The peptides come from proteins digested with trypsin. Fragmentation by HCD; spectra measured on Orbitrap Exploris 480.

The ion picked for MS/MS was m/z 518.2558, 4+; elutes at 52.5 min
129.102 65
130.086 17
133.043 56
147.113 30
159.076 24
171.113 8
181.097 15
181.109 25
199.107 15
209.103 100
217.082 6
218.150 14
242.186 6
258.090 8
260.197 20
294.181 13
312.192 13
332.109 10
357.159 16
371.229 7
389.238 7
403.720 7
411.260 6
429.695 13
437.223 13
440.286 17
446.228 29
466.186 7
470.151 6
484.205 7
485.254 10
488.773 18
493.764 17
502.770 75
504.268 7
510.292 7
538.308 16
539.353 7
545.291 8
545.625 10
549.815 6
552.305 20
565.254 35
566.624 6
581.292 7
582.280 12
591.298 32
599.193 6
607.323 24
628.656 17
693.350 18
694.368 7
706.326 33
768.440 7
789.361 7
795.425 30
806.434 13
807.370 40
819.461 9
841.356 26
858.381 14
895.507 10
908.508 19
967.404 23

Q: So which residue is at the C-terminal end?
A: K = lysine.

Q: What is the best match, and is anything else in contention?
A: HAPC(cam)VKPTLVC(cam)TDSDELK [99%]

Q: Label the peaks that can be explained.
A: 129.102 (y1-H2O); 130.086 (y1-NH3); 133.043 (immonium C(cam)); 147.113 (y1); 171.113 (internal PT-CO); 181.097 (internal PT-H2O); 181.109 (a2); 199.107 (internal PT); 209.103 (b2); 217.082 (internal TD); 242.186 (y2-H2O); 258.090 (internal PC(cam)); 260.197 (y2); 294.181 (internal PTL-H2O); 312.192 (internal PTL); 332.109 (internal SDE); 357.159 (internal PC(cam)V); 371.229 (y3-H2O); 389.238 (y3); 411.260 (internal PTLV); 437.223 (b8-H2O 2+); 440.286 (internal KPTL); 446.228 (b8 2+); 466.186 (b4); 484.205 (y8 2+); 485.254 (internal PC(cam)VK); 493.764 (b9-H2O 2+); 502.770 (b9 2+); 504.268 (y4); 552.305 (b10 2+); 565.254 (b5); 591.298 (y5); 693.350 (b6); 706.326 (y6); 789.361 (y7-H2O); 807.370 (y7); 967.404 (y8)

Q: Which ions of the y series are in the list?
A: y1, y2, y3, y4, y5, y6, y7 and y8.